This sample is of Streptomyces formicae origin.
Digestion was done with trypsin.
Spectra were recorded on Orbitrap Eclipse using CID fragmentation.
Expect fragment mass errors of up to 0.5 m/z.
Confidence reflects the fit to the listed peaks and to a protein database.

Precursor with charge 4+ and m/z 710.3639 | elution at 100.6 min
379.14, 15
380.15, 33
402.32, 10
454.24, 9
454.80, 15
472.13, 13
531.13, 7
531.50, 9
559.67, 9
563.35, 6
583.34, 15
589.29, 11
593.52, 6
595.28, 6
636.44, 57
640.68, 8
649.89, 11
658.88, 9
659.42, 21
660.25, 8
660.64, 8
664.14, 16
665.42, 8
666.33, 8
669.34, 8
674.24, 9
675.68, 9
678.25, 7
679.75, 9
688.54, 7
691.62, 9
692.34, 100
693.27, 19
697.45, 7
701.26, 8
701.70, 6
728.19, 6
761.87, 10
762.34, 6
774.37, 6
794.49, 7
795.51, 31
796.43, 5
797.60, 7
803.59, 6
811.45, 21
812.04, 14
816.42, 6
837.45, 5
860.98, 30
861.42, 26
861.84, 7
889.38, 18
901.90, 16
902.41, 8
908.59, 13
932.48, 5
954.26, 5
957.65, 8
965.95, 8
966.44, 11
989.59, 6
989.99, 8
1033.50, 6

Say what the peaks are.
ion	m/z
y4	402.32
y7 +GAE	659.42
y8 +D	774.37
y9 +S	861.42
y10 +A	932.48
y12 2+ +GE	559.67
y14 2+ +VV	658.88
y17 2+ +DIE	837.45
y18 2+ +E	901.90
y19 2+ +Q	965.95
b4	795.51
b5 +I	908.59
b12 2+	860.98
b15 2+ +GEA	989.59
y11 2+ or y5	531.50
y7 isotope	660.25
b4 isotope	796.43

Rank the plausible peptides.
[TMTpro]-TFLEIQEDIEVVGEASDGAEGVAR
Certainty: secure

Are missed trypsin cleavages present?
No, none.